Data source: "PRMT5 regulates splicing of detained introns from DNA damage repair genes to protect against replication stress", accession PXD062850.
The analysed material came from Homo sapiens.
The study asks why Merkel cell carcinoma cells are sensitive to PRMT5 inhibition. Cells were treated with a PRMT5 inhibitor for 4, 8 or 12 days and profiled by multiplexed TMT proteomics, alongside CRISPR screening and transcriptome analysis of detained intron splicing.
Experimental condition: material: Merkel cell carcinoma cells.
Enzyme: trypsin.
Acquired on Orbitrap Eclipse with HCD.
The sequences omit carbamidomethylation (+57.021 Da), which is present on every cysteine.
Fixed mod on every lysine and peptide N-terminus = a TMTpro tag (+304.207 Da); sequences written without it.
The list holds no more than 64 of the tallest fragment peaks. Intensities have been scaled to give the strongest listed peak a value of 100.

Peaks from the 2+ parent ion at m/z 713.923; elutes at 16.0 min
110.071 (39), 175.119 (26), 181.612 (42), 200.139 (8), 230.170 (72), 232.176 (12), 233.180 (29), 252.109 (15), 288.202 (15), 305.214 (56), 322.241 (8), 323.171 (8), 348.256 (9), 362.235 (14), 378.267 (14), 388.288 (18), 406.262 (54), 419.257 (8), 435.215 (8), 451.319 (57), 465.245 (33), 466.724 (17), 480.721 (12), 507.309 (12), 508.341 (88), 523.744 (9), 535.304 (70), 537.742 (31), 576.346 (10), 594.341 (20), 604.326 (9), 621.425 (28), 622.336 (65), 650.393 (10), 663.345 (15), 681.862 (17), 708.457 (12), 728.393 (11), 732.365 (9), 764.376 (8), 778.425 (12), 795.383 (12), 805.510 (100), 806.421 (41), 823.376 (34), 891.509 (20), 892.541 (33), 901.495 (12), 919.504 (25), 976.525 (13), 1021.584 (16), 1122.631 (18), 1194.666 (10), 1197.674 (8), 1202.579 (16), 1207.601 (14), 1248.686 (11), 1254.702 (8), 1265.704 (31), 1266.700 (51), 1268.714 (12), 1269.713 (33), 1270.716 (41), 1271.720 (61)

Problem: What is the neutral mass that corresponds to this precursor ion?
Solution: 1425.831 Da [(m/z − 1.00728) × 2].

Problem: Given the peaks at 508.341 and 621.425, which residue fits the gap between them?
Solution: gap=113.084; residue=leucine or isoleucine (L/I); residue mass=113.084

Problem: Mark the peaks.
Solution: intact tag at 305.214 | a1 at 378.267 | b1 at 406.262 | y1 at 451.319 | a2 at 507.309 | y2 at 508.341 | b2 at 535.304 | a3 at 594.341 | b3-H2O at 604.326 | y3 at 621.425 | b3 at 622.336 | y4 at 708.457 | a5 at 778.425 | y5 at 805.510 | b5 at 806.421 | a6 at 891.509 | y6 at 892.541 | b6-H2O at 901.495 | b6 at 919.504 | b7 at 976.525 | y7 at 1021.584

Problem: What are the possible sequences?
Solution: TESPSLGK
Chance of being right: 0.99
Runners-up: none found

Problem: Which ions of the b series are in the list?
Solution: b1, b2, b3, b5, b6 and b7.

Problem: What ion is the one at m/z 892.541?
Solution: At m/z 892.541: y6, corresponding to the last 6 residues (SPSLGK), charge 1+.

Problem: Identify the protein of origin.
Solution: G protein-regulated inducer of neurite outgrowth 1 (GPRIN1, Q7Z2K8), residues 702 to 709.